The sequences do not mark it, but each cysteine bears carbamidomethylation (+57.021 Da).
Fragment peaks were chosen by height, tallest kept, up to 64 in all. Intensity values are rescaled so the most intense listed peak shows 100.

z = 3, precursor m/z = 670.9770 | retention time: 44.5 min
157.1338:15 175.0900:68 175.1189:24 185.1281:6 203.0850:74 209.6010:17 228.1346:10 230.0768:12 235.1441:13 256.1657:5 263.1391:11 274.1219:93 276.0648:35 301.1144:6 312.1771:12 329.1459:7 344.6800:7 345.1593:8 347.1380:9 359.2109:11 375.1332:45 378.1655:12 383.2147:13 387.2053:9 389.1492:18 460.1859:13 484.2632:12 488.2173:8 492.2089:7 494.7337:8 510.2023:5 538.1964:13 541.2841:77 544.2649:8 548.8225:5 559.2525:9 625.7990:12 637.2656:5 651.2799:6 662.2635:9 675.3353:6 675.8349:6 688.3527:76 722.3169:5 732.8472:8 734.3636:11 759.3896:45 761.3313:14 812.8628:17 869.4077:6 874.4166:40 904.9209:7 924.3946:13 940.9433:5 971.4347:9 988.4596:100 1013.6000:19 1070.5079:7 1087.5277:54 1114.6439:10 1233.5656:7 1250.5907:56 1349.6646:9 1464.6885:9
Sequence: MAALCDVYVNDAFGTAHR - 0.99
Molecular formula: C86H131N25O27S2 | Precursor mass error: +0.2 ppm | Backbone bonds with an ion: 16 of 17 | Precursor neutral mass: 2009.909 Da
Explained peaks:
157.1338  int AL-CO
175.0900  a2
175.1189  y1
185.1281  int AL
203.0850  b2
230.0768  int ND
235.1441  int VY-CO
256.1657  int AAL
263.1391  int VY
274.1219  b3
276.0648  int CD
301.1144  int NDA
312.1771  y2
329.1459  int VND
344.6800  y6^2
345.1593  int ALC
359.2109  a4
375.1332  int CDV
378.1655  int DVY
383.2147  y3
387.2053  b4
389.1492  int LCD
460.1859  int ALCD
484.2632  y4
488.2173  int LCDV
492.2089  int YVND
494.7337  y9^2
538.1964  int CDVY
541.2841  y5
544.2649  y10^2
625.7990  y11^2
662.2635  b6
675.3353  y12^2
675.8349  y12^2+i
688.3527  y6
732.8472  y13^2
759.3896  y7
761.3313  b7
812.8628  y14^2
869.4077  y15^2
874.4166  y8
904.9209  y16^2
924.3946  b8
971.4347  y9-NH3
988.4596  y9
1070.5079  y10-NH3
1087.5277  y10
1233.5656  y11-NH3
1250.5907  y11
1349.6646  y12
1464.6885  y13

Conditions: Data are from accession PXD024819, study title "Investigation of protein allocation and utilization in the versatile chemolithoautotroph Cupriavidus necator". The analysed material came from Cupriavidus necator H16. Proteolysis: trypsin. Instrument = Q Exactive HF; fragmentation = HCD.